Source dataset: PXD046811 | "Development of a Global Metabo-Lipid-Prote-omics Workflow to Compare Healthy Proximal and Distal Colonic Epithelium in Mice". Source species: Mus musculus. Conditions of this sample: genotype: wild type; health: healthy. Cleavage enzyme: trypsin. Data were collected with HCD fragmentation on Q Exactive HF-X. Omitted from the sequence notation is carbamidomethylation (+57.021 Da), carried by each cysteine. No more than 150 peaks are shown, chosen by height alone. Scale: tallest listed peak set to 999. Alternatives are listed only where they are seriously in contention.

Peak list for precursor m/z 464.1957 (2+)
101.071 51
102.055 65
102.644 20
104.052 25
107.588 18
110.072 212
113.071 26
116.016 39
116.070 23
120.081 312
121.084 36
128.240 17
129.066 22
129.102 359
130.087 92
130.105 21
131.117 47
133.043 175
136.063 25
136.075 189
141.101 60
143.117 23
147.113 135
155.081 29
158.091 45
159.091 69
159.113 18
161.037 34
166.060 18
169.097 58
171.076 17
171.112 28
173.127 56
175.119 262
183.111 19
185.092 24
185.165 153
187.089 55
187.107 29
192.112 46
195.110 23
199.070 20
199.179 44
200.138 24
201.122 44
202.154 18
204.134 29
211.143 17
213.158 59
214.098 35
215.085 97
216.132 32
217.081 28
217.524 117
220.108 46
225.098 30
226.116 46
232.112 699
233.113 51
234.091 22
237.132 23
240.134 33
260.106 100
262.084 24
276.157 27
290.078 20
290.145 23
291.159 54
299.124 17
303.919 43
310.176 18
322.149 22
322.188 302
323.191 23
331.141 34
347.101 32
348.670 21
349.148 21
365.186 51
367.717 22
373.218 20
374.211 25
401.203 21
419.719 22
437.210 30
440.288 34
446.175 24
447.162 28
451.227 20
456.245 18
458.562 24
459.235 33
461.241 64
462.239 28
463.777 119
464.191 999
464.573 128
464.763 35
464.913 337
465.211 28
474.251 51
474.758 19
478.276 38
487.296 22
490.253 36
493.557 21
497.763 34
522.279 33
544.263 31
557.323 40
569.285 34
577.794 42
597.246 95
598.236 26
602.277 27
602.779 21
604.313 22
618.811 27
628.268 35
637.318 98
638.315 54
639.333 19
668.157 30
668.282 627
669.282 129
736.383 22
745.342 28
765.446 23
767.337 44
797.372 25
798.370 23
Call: CVACDFR
Probability: 99%
Modified residues: only the fixed ones
Formula: C37H58N12O12S2
Theoretical neutral mass: 926.3739 Da
Precursor mass error: +3.2 ppm
Matched intensity: 43%
Bonds covered: 5 of 6
Organism: Mus musculus
Residues whose order the peaks leave open: C1-V2
Interpreted peaks: 120.081 [imm(F)]; 121.084 [imm(F)+i]; 133.043 [a1]; 158.091 [y1-17]; 175.119 [y1]; 232.112 [a2]; 233.113 [a2+i]; 260.106 [b2]; 299.124 [y4(2+)]; 322.188 [y2]; 323.191 [y2+i]; 331.141 [b3]; 347.101 [internal-ACD]; 437.210 [y3]; 464.191 [precursor(2+)]; 597.246 [y4]; 668.282 [y5]; 669.282 [y5+i]